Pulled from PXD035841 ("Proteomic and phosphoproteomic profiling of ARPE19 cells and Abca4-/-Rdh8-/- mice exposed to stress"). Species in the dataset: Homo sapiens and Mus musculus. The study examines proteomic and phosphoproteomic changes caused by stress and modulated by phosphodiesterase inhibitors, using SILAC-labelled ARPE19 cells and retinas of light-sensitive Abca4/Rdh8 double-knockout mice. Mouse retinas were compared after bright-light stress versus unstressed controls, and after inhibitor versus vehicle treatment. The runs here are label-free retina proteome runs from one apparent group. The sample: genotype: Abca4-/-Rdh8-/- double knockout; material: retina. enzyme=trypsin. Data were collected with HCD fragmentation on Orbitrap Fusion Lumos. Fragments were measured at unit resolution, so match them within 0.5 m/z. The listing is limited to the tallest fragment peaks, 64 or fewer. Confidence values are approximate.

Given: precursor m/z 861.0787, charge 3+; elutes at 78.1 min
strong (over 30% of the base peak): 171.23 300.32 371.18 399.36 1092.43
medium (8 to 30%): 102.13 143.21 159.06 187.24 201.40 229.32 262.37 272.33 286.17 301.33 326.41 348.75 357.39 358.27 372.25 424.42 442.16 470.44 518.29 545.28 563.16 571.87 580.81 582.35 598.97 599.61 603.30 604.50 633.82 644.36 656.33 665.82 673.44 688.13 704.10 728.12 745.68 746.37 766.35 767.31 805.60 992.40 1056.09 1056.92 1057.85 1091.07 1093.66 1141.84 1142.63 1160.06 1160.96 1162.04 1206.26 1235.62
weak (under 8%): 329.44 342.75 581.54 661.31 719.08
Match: LGEVAEFWC(cam)DTIHTGVYPMLSR (high, 99%)
Elemental formula: C116H173N29O34S2
Intensity explained: 50%
Backbone bonds with an ion: 11 of 21
Protein match: Aryl-hydrocarbon-interacting protein-like 1 (Aipl1, Q924K1)
Species: Mus musculus
Measured neutral mass: 2580.214 Da
Order not shown by the fragments: L1-G2, W8-C9, T11-V16, P18-L20, S21-R22
Labelled peaks: {"143.21": "a2", "159.06": "imm(W)", "171.23": "b2", "262.37": "y2", "272.33": "a3", "300.32": "b3", "357.39": "y3-H2O", "399.36": "b4", "470.44": "b5", "599.61": "b6", "603.30": "y5", "688.13": "y12++", "745.68": "y13++", "746.37": "b7", "766.35": "y6", "767.31": "y6 M+1", "992.40": "y16++", "1056.92": "y17++", "1092.43": "y18++ or b9", "1141.84": "y19++", "1160.96": "b20++ or y10", "1206.26": "y20++"}